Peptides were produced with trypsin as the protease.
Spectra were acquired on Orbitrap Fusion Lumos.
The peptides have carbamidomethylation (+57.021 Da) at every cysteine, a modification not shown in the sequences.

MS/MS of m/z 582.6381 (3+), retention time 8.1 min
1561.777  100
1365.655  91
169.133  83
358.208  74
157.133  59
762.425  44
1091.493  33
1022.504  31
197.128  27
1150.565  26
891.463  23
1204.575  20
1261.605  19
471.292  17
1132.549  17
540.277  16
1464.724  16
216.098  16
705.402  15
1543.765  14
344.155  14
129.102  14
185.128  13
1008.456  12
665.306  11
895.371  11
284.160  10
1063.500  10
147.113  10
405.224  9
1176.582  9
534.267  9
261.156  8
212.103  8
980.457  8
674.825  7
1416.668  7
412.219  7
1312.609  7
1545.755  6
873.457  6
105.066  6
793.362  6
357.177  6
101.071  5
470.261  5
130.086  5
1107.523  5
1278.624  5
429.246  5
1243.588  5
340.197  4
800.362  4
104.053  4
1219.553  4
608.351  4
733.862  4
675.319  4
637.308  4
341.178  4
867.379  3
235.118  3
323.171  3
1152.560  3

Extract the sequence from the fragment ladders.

A neutral mass of 1744.892 Da follows from the precursor at m/z 582.6381 with charge 3+.

y series, read from the C-terminus, beginning at water plus a proton (19.018):
y1 147.113: +128.095 = K
y2 261.156: +114.043 = N
y3 358.208: +97.052 = P
y4 471.292: +113.084 = L/I
y5 608.351: +137.059 = H
y6 705.402: +97.051 = P
y7 762.425: +57.023 = G
y8 891.463: +129.038 = E
y9 1022.504: +131.041 = M
y10 1150.565: +128.061 = Q
y11 1278.624: +128.059 = Q
y12 1365.655: +87.031 = S
y13 1464.724: +99.069 = V
y14 1561.777: +97.053 = P
Delta (MH+ - last y): 184.12 = tentatively A + L/I, order unknown

From these steps alone: (184.12 Da)PVSQQMEGPHLPNK. L stands for leucine or isoleucine, which have the same mass.

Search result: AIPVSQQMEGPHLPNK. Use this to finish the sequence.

- AI: calculated 184.121, observed 184.12
Total: 1744.893 Da calculated, 1744.892 Da from the precursor.

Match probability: 99%
Fragment annotation: 101.071 = imm. Q; 104.053 = imm. M; 129.102 = y1-H2O; 130.086 = y1-NH3; 147.113 = y1; 157.133 = a2; 169.133 = internal PV-CO; 185.128 = b2; 197.128 = internal PV; 212.103 = internal PN; 216.098 = internal SQ; 235.118 = internal PH; 261.156 = y2; 284.160 = internal PVS; 340.197 = y3-H2O; 341.178 = y3-NH3; 344.155 = internal SQQ; 358.208 = y3; 405.224 = internal GPHL; 412.219 = internal PVSQ; 471.292 = y4; 540.277 = internal PVSQQ; 608.351 = y5; 705.402 = y6; 762.425 = y7; 873.457 = y8-H2O; 891.463 = y8; 1022.504 = y9; 1132.549 = y10-H2O; 1150.565 = y10; 1261.605 = y11-NH3; 1278.624 = y11; 1365.655 = y12; 1464.724 = y13; 1543.765 = y14-H2O; 1561.777 = y14